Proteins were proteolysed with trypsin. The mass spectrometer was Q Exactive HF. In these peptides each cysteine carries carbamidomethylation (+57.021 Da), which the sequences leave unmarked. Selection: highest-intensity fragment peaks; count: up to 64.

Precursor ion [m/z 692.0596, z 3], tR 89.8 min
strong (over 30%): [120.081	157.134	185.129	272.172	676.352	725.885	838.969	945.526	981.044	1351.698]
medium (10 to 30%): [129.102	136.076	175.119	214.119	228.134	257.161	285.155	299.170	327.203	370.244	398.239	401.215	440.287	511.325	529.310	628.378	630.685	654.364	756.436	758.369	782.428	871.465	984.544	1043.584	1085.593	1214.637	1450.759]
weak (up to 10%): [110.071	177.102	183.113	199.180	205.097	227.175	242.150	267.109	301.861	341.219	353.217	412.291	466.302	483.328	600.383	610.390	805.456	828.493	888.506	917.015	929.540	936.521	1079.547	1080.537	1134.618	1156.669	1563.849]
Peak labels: 175.119 (y1 +R), 272.172 (y2 +P), 401.215 (y3 +E), 529.310 (y4 +K), 628.378 (y5 +V), 756.436 (y6 +Q), 871.465 (y7 +D), 984.544 (y8 +L), 1085.593 (y9 +T), 1214.637 (y10 +E), 1351.698 (y11 +H), 676.352 (y11++), 1450.759 (y12 +V), 725.885 (y12++), 1563.849 (y13 +L), 782.428 (y13++), 838.969 (y14++ +L), 888.506 (y15++ +V), 917.015 (y16++ +G), 945.526 (y17++ +G), 630.685 (y17+++), 981.044 (y18++ +A), 654.364 (y18+++), 185.129 (b2 +LA), 242.150 (b3 +G), 299.170 (b4 +G), 398.239 (b5 +V), 511.325 (b6 +L), 936.521 (y17-H2O++), 157.134 (a2), 370.244 (a5), 483.328 (a6), 199.180 (LL-CO internal), 214.119 (GGV internal), 227.175 (LL internal), 228.134 (QV internal), 267.109 (HE internal), 285.155 (AGGV internal), 327.203 (GGVL internal), 110.071 (H immonium)
Ranking:
- LAGGVLLVHETLDQVKEPR - 0.99
Modifications: none
Formula: C92H156N26O28
Explained intensity: 79%
Cleavages seen: 18 of 18
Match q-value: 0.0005
Residues whose order the peaks leave open: none